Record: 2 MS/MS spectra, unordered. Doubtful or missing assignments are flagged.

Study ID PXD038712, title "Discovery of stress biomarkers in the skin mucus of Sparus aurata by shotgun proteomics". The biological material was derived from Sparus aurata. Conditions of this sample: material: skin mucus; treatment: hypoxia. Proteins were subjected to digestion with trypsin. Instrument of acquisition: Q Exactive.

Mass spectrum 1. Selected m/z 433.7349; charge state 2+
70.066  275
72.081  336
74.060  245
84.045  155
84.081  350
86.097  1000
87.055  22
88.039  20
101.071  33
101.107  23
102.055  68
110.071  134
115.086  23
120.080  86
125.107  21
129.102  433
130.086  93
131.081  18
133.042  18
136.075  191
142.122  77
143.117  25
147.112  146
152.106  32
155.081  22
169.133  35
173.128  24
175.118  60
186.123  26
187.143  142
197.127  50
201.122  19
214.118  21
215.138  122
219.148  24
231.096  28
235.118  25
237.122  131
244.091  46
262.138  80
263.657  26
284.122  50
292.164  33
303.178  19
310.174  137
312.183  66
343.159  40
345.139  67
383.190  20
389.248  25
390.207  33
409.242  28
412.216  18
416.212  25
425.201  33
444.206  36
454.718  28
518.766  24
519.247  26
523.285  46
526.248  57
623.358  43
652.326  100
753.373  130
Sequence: LTENVYK (leaning); ITENVYK (doubtful)
Fragment matches, assuming the first:
imm. L/I	86.097
y1-H2O	129.102
imm. K-NH3	84.081
imm. V	72.081
imm. T	74.060
imm. Y	136.075
imm. E-H2O	84.045
y1	147.112
a2	187.143
y2	310.174
y6	753.373
b2	215.138
y5	652.326
y1-NH3	130.086
imm. E	102.055
internal TEN	345.139
b2-H2O	197.127
internal EN	244.091
y4	523.285
internal ENV	343.159
internal TENV	444.206
y2-H2O	292.164
y3	409.242
internal TE	231.096
internal NV-CO	186.123
imm. K	101.107
imm. N	87.055
internal NV	214.118

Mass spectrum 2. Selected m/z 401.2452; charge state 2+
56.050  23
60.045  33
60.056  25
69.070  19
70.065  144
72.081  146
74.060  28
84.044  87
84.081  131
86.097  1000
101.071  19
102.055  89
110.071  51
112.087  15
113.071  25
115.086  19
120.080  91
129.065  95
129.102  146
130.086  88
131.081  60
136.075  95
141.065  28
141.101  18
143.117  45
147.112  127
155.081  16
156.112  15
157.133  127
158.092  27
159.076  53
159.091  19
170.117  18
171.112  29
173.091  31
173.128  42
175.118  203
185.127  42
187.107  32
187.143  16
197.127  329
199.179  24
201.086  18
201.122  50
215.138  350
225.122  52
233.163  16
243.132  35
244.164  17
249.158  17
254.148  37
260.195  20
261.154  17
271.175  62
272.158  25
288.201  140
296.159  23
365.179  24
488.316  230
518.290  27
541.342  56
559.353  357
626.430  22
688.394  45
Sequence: LEGLKNK (doubtful); EIASLIR (doubtful)
Fragment matches, assuming the first:
imm. L/I	86.097
y5	559.353
a2	215.138
y1-H2O	129.102
imm. K-NH3	84.081
y1	147.112
imm. E	102.055
y1-NH3	130.086
imm. E-H2O	84.044
b2-H2O	225.122
internal GL-CO	143.117
y6	688.394
b2	243.132
internal GL	171.112
a3	272.158
y2	261.154